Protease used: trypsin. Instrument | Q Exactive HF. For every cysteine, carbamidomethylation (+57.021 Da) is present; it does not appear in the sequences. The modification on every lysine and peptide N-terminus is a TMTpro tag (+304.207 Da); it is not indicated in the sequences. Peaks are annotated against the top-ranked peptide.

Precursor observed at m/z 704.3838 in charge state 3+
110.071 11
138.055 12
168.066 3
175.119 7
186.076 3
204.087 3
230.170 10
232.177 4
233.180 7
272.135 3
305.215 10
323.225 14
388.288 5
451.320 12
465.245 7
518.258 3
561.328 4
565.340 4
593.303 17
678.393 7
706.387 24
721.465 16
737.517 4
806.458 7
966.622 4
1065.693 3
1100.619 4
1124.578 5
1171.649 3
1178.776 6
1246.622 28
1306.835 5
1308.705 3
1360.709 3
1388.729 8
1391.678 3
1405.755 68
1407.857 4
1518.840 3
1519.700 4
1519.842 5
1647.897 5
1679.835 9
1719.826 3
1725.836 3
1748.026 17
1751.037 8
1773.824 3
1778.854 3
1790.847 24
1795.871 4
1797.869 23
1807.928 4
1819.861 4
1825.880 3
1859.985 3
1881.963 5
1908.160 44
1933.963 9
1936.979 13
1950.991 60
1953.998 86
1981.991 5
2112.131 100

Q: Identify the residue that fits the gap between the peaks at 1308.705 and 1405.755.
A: The gap amounts to 97.050; the matching residue is proline (P) at residue mass 97.053.

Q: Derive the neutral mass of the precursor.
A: The m/z less the proton mass (1.00728), all multiplied by 3, is 2110.130 Da.

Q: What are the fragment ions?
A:
  451.320 y1 +K
  721.465 y3 +NR
  1124.578 y6 +CQD
  1308.705 y8 +AL
  1405.755 y9 +P
  1518.840 y10 +I
  465.245 b1 +C
  593.303 b2 +Q
  706.387 b3 +I
  1388.729 y9-NH3
  678.393 a3
  305.215 cleaved tag
  1519.842 y10 M+1

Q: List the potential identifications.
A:
* CQIPALCQDNRK 99%

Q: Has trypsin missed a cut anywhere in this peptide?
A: The peptide has 1, after R11.

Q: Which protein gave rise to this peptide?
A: Protein TANC2 (Tanc1, A6JF67), residues 1803 to 1814.

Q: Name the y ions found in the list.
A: y1, y3, y6, y8, y9 and y10.

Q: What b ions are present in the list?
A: b1, b2 and b3.